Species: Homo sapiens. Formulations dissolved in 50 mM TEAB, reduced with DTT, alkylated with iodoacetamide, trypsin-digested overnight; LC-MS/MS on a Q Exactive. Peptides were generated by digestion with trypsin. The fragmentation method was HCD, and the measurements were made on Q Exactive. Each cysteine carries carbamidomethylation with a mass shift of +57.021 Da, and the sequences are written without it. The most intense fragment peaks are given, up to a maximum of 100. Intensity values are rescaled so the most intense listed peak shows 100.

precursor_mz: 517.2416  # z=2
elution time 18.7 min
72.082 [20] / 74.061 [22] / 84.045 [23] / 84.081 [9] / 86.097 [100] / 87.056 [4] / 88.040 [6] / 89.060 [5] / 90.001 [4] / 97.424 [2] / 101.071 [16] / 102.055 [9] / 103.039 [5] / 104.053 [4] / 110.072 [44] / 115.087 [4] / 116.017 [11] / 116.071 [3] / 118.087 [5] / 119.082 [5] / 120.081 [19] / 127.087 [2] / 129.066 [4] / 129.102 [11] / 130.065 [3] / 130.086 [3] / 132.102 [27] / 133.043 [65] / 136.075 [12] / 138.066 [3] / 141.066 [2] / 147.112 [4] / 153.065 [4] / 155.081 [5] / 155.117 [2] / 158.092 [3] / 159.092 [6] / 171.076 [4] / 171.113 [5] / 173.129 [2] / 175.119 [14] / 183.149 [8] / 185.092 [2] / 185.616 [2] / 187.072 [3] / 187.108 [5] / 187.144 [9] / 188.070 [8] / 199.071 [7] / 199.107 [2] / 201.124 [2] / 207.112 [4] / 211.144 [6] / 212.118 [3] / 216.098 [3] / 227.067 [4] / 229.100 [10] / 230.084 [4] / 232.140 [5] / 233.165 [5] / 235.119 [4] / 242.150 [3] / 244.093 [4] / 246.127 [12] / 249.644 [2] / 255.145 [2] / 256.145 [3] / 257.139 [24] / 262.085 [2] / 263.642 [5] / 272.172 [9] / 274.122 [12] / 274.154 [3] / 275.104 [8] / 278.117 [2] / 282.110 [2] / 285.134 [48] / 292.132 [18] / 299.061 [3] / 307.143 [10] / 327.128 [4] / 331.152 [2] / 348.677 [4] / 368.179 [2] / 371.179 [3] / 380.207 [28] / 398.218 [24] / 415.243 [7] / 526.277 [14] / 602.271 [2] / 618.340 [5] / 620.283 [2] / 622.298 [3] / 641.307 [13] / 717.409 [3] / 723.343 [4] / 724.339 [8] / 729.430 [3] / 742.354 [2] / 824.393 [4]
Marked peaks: y1 (132.102); y2 (292.132); b2 (285.134); b3 (398.218); b4 (526.277); b4²⁺ (263.642); b5 (641.307); b6 (742.354); y2-H2O (274.122); b3-H2O (380.207); b6-H2O (724.339); a2 (257.139); int. QD-CO (216.098); int. IQ (242.150); int. QD (244.093); int. TC (262.085); imm. T (74.061); imm. Q-NH3 (84.045); imm. L/I (86.097); imm. D (88.040); imm. Q (101.071); imm. H (110.072); imm. F (120.081); imm. C(cam) (133.043)
Top hit: HFIQDTCL [firm, 98%]
Chemical formula: C45H68N12O14S
Mass error: -1.2 ppm
Bonds covered: 6 of 7
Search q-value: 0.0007
Cleavage: one end was not made by the enzyme
Residues whose order the peaks leave open: H1-F2